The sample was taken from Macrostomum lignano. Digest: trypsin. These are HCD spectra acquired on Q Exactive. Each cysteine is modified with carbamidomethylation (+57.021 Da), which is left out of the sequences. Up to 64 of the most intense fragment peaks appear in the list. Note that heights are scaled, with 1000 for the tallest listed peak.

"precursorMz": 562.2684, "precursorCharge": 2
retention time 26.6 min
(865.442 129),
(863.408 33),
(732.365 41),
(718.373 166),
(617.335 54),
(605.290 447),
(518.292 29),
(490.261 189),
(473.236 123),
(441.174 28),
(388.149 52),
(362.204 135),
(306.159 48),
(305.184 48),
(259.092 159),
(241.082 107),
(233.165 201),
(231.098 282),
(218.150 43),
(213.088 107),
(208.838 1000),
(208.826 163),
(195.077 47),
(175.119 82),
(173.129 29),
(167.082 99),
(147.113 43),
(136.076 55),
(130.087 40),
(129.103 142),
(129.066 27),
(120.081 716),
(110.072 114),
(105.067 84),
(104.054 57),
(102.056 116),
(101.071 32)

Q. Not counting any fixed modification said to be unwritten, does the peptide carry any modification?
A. None to report.

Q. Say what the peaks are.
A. {"147.113": "y1 +K", "218.150": "y2 +A", "305.184": "y3 +S", "362.204": "y4 +G", "490.261": "y5 +Q", "605.290": "y6 +D", "718.373": "y7 +I", "865.442": "y8 +F", "259.092": "b2 +EE", "129.103": "y1-H2O", "130.087": "y1-NH3", "473.236": "y5-NH3", "241.082": "b2-H2O", "388.149": "b3-H2O", "102.056": "a1", "231.098": "a2", "101.071": "immonium Q", "120.081": "immonium F"}

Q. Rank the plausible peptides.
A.
1) EEFIDQGSAK (near certain)

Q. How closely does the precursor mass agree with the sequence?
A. Calculated m/z 562.2669 implies an error of +2.6 ppm.

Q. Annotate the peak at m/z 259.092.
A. m/z 259.092 is due to b2, that is, the first 2 residues (EE), charge 1+.

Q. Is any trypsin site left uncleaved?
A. No.